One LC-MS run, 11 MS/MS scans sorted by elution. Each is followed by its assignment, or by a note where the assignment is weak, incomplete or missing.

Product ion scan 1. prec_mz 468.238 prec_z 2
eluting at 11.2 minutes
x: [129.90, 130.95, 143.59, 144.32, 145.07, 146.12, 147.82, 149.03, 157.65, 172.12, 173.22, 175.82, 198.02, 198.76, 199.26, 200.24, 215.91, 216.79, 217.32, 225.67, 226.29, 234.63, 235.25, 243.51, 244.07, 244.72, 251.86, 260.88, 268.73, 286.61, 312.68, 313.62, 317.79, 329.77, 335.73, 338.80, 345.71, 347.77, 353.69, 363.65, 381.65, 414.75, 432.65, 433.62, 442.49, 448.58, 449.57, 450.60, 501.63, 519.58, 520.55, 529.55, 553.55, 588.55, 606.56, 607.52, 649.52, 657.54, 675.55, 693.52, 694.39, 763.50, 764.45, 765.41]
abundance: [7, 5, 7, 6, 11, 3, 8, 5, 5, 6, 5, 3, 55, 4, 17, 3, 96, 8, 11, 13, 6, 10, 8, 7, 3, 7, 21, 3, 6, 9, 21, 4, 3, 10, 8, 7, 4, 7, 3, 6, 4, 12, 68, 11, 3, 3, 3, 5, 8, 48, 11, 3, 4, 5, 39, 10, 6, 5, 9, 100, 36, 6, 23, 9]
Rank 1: EISSSPTSK (prob. 90%)
Ion assignments:
234.63,y2
243.51,b2
432.65,y4
433.62,y4 isotope
519.58,y5
520.55,y5 isotope
588.55,y6-H2O
606.56,y6
607.52,y6 isotope
675.55,y7-H2O
693.52,y7
694.39,y7 isotope

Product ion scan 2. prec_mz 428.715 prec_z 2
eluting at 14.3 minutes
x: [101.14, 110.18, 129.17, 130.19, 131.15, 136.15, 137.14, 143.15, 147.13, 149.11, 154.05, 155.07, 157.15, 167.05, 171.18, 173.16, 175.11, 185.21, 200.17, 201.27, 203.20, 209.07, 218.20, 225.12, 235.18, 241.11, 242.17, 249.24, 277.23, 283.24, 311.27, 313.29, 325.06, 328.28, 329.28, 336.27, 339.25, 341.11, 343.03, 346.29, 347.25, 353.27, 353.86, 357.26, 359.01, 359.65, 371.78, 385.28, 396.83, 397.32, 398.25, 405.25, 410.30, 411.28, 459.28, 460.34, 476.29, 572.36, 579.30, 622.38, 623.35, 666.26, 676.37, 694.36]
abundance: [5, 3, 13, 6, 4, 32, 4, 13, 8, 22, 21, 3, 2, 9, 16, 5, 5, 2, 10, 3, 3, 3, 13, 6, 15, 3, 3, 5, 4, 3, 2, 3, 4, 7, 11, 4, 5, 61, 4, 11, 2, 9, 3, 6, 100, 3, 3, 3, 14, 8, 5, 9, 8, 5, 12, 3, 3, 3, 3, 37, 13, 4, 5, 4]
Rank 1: SM[+15.9949]YIQAK (prob. 99%)
Ion assignments:
129.17,y1-H2O
136.15,imm Y
147.13,y1
200.17,y2-H2O
218.20,y2
235.18,b2
328.28,y3-H2O
329.28,y3-NH3
346.29,y3
459.28,y4
460.34,y4 isotope
622.38,y5
623.35,y5 isotope

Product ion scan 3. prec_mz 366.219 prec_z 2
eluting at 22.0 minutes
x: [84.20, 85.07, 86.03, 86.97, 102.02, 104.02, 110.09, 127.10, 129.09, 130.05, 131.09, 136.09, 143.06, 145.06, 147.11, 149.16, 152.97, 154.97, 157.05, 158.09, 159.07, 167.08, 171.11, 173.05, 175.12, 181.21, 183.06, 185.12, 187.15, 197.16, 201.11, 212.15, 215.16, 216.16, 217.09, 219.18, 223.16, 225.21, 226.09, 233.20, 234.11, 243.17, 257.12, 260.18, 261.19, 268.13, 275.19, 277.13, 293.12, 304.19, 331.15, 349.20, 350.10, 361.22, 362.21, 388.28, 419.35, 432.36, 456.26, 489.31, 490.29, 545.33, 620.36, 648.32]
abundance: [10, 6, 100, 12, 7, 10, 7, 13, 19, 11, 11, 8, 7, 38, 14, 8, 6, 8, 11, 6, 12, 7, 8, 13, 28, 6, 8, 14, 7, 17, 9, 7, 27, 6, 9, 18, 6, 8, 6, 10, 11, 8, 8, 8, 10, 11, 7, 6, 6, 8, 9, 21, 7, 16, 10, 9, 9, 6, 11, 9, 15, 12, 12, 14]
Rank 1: unassigned

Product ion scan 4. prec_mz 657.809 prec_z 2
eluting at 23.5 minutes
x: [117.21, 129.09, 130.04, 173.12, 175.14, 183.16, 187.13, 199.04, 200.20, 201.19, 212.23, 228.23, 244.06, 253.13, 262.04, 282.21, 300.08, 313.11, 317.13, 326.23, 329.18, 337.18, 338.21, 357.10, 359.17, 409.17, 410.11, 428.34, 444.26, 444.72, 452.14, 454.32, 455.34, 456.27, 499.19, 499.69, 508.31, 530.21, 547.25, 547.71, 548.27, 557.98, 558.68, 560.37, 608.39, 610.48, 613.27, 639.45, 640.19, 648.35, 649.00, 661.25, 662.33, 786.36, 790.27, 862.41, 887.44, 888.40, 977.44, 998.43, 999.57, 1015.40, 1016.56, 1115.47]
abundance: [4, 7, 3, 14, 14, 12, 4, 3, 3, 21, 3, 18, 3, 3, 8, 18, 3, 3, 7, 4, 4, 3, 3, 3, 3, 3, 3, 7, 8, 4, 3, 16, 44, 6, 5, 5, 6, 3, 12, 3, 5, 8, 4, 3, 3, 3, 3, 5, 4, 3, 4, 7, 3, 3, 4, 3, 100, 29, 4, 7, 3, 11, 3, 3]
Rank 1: VTVQPENPC[+57.0215]DR (prob. 99%)
Ion assignments:
173.12,a2
175.14,y1
183.16,b2-H2O
201.19,b2
282.21,b3-H2O
428.34,b4
444.26,y7^2+
530.21,y4-NH3
547.25,y4
608.39,y10^2+
661.25,y5
662.33,y5 isotope
790.27,y6
887.44,y7
888.40,y7 isotope
998.43,y8-NH3
999.57,y8-NH3 isotope
1015.40,y8
1016.56,y8 isotope

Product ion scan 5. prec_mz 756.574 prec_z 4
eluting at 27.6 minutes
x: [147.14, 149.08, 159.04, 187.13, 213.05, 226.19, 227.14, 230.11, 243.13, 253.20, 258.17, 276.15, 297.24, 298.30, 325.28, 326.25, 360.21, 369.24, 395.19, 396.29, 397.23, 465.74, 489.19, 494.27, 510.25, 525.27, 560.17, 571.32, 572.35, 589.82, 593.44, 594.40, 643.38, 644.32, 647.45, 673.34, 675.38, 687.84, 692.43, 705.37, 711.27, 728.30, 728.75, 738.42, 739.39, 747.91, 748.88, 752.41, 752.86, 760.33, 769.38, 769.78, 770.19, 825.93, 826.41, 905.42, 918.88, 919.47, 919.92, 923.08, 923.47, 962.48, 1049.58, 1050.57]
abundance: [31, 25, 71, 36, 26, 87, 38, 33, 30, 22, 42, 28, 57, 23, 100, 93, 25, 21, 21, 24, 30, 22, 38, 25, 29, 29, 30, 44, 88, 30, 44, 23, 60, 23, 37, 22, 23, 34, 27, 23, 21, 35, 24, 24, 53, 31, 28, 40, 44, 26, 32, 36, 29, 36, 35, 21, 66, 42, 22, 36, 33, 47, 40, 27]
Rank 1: WAHDKFSGEEGEIEDDESGTENREEK (prob. 99%)
Ion assignments:
147.14,y1
159.04,imm W
230.11,a2
258.17,b2
276.15,y2
395.19,b3
510.25,b4
525.27,y9^2+
675.38,y5
752.41,precursor-H2O^4+
760.33,y13-H2O^2+
769.78,y13^2+
825.93,y14^2+
905.42,y7
918.88,y16^2+
923.47,b16^2+
962.48,y8
1049.58,y9
1050.57,y9 isotope

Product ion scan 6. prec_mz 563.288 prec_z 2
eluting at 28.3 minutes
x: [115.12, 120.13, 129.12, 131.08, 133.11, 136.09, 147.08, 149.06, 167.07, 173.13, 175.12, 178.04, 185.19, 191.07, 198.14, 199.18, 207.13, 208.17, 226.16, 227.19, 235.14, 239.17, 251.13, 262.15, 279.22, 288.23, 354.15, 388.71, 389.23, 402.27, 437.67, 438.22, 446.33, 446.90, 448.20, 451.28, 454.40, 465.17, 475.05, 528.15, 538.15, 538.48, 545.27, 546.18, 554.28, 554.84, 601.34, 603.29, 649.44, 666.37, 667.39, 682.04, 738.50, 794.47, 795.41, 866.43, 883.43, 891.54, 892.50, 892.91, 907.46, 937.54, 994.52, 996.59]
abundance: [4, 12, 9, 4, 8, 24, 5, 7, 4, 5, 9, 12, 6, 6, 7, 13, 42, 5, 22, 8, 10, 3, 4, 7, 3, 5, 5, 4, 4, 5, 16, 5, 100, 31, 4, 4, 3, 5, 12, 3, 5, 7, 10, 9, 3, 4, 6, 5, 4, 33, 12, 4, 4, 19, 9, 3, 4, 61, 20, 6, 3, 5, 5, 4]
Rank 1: AYPQQSYLR (prob. 99%)
Ion assignments:
136.09,imm Y
175.12,y1
207.13,a2
235.14,b2
288.23,y2
446.33,y7^2+
451.28,y3
554.28,precursor-H2O^2+
649.44,y5-NH3
666.37,y5
667.39,y5 isotope
794.47,y6
795.41,y6 isotope
891.54,y7
892.50,y7 isotope

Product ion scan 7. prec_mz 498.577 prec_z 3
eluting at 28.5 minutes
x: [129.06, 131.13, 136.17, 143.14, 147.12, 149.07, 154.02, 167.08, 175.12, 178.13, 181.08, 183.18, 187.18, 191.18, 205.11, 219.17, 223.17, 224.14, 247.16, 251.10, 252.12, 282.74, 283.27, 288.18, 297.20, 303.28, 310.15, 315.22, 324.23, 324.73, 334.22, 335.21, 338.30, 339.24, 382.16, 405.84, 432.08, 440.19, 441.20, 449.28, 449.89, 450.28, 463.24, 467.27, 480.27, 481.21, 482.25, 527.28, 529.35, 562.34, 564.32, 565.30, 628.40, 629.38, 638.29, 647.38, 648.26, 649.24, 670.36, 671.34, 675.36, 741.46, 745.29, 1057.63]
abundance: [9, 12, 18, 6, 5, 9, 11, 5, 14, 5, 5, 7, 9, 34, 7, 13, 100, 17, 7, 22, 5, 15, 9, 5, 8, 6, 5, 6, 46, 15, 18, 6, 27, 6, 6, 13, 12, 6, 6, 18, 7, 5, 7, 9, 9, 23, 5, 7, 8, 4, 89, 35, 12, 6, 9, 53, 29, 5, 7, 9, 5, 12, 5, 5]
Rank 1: AFSMSTQLTSHQR (prob. 90%)
Ion assignments:
175.12,y1
191.18,a2
219.17,b2
288.18,b3-H2O
303.28,y2
324.23,y8^3+
440.19,y3
527.28,y4
529.35,y9^2+
628.40,y5
629.38,y5 isotope
638.29,y11^2+
741.46,y6
1057.63,y9

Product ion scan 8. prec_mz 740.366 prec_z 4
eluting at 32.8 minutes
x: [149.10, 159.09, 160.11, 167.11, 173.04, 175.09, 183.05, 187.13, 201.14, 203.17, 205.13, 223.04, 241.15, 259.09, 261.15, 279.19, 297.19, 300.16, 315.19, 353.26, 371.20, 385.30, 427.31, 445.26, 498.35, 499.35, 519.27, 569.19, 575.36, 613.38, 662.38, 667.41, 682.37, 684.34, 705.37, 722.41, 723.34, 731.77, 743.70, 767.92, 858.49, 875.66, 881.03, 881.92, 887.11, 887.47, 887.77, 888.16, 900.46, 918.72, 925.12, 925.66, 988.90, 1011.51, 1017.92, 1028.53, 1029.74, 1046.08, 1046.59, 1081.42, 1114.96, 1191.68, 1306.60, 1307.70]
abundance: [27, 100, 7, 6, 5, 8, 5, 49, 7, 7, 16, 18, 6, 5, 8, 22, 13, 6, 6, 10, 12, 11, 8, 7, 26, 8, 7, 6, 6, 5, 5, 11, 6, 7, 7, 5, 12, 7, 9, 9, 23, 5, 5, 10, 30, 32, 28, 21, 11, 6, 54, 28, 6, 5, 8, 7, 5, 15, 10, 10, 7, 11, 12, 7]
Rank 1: SVISSADAHGGPTESKKDYQSEADLPIR (prob. 99%)
Ion assignments:
159.09,a2
175.09,y1
187.13,b2
300.16,b3
385.30,y3
498.35,y4
499.35,y4 isotope
613.38,y5
667.41,y6-NH3
684.34,y6
743.70,y20^3+
887.47,y25^3+
900.46,y8
925.12,y26^3+
988.90,y17^2+
1011.51,y9-NH3
1017.92,y18^2+
1028.53,y9
1046.08,y19^2+
1191.68,y10
1306.60,y11
1307.70,y11 isotope

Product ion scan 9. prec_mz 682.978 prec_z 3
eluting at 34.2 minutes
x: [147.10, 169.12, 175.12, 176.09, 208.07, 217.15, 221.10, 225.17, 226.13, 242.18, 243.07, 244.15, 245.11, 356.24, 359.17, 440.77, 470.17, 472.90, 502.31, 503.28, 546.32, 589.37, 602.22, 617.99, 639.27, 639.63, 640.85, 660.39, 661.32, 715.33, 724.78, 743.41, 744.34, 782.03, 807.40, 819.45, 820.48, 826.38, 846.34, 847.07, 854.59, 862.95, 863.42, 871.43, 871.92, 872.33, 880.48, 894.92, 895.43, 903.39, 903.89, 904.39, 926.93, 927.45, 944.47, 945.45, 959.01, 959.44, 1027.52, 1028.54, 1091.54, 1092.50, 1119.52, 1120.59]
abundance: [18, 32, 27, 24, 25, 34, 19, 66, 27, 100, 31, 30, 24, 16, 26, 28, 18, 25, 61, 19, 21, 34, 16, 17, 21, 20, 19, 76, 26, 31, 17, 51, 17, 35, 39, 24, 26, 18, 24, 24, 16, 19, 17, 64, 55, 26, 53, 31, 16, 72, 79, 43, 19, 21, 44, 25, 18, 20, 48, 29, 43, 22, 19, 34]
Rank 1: LQNEDENIFHM[+15.9949]ASPTER (prob. 99%)
Ion assignments:
175.12,y1
225.17,b2-NH3
242.18,b2
356.24,b3
472.90,y8^2+
502.31,y4
503.28,y4 isotope
546.32,y9^2+
589.37,y5
660.39,y6
661.32,y6 isotope
724.78,y12^2+
782.03,y13^2+
807.40,y7
826.38,b7-NH3
846.34,y14^2+
863.42,b15-H2O^2+
903.89,y15^2+
927.45,y8-NH3
944.47,y8
945.45,y8 isotope
1091.54,y9
1092.50,y9 isotope

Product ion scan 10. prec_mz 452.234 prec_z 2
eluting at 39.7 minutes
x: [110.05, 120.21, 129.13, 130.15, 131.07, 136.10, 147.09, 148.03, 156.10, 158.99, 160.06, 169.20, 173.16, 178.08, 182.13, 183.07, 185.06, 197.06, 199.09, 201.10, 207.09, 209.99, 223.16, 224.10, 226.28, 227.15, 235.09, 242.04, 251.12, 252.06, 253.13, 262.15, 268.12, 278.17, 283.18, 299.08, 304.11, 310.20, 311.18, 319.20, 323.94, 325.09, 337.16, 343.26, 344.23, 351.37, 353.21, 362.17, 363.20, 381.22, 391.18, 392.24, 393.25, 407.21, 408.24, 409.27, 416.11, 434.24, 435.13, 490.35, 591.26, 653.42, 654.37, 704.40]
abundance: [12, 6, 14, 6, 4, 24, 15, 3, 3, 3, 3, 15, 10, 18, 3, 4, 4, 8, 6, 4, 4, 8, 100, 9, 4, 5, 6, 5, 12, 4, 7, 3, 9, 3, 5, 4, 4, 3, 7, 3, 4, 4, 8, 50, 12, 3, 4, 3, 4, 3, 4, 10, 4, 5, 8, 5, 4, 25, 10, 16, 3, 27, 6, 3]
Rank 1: SYYFPVK (prob. 85%); or none of these (prob. 15%)
Ion assignments:
129.13,y1-H2O
136.10,imm Y
147.09,y1
223.16,a2
251.12,b2
343.26,y3
490.35,y4
653.42,y5
654.37,y5 isotope

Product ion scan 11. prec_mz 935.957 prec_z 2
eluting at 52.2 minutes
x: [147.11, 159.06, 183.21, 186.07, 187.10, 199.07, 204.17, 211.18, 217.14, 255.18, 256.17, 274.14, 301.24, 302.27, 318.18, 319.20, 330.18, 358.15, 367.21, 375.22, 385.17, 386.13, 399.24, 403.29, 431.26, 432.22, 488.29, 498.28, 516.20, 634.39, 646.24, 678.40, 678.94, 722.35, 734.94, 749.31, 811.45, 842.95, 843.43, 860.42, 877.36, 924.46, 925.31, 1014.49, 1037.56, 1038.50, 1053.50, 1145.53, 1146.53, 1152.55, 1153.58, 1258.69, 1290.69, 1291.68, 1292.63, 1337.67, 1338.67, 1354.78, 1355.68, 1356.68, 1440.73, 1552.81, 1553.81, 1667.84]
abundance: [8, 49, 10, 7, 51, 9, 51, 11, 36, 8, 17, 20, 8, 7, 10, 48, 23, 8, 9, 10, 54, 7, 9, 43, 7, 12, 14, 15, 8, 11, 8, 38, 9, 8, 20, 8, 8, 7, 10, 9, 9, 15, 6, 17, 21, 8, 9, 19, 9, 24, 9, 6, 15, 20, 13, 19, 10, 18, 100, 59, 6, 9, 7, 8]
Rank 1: WSGTTSSKRMSQSQTAK (prob. 95%)
Ion assignments:
147.11,y1
256.17,b2-H2O
274.14,b2
301.24,y3-H2O
319.20,y3
432.22,b4
749.31,y7
842.95,y16^2+
1337.67,b12
1552.81,b14
1553.81,b14 isotope
1667.84,y16-NH3

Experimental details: Taxonomy: Mus musculus. Nuclear extracts; anti-FLAG IP on Protein G magnetic beads; on-bead reduction, alkylation, trypsin digestion; C18 desalting. nanoLC (50 cm C18, 60 min gradient) on Orbitrap Fusion Lumos, positive DDA, HCD with ion-trap MS2. Experimental condition: strain: embryonic stem cells; material: nuclear extract; genotype: FLAG-BMAL1 expressing; treatment: anti-FLAG immunoprecipitation; extract: anti-FLAG pull-down, on-bead tryptic digest. Peptides were generated by digestion with trypsin. Fragmented using HCD. Fragment m/z values are accurate only to about 0.5.